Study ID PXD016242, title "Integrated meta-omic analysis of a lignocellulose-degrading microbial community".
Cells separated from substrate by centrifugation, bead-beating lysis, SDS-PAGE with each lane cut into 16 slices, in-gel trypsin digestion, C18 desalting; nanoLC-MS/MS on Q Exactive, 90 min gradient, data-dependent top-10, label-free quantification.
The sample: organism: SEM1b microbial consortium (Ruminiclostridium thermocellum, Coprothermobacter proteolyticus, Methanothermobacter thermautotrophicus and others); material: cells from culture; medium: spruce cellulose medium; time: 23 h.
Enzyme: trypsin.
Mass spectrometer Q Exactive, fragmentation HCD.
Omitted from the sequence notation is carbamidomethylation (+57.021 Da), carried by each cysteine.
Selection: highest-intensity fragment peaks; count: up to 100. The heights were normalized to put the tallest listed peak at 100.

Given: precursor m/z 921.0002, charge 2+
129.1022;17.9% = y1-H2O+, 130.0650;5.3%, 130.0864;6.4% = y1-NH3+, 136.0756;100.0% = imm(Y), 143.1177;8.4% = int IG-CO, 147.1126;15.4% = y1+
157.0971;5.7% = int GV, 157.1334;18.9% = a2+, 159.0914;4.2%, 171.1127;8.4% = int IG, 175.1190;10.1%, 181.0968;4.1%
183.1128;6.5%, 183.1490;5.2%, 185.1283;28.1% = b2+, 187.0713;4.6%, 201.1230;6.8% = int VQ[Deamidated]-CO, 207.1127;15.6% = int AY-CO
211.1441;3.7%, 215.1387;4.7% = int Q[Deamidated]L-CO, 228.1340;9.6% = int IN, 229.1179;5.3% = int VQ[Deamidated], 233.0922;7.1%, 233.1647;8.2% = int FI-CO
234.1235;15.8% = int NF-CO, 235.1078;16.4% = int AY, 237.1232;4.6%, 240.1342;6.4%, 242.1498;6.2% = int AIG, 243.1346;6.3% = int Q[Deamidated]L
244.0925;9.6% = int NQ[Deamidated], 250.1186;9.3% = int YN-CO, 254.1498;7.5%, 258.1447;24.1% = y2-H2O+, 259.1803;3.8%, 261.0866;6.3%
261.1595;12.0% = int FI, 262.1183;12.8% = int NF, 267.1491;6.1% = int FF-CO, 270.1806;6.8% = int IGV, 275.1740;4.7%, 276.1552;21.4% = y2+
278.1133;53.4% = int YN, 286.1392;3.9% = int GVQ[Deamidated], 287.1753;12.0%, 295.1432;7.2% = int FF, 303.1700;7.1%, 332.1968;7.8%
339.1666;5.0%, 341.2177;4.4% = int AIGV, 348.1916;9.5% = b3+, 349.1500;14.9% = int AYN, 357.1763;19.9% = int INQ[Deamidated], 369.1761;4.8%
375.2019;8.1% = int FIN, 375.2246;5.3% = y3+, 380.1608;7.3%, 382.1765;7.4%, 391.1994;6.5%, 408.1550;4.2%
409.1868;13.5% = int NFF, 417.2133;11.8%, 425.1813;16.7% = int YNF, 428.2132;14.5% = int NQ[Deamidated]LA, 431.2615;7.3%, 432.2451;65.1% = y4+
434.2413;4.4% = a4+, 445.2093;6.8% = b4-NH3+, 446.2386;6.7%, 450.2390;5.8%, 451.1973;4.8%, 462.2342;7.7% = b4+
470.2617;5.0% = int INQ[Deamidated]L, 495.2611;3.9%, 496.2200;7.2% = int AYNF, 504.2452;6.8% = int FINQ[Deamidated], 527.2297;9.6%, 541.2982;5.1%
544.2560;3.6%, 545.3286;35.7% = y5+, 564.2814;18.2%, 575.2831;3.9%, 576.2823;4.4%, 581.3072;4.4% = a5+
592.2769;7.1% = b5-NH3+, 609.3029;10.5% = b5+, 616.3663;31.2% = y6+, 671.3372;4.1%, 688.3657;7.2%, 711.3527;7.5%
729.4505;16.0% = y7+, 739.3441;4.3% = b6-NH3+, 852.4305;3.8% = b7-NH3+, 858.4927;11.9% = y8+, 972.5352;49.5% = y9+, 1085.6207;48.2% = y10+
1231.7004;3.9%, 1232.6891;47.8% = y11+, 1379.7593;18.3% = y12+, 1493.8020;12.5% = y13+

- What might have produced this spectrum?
  LAYNFFINQ[Deamidated]LAIGVQ[Deamidated]K, highly likely, 95%

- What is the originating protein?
  Fe-S oxidoreductase (COPRO5265_1239, B5Y9U8, Coprothermobacter proteolyticus), residues 78 to 93.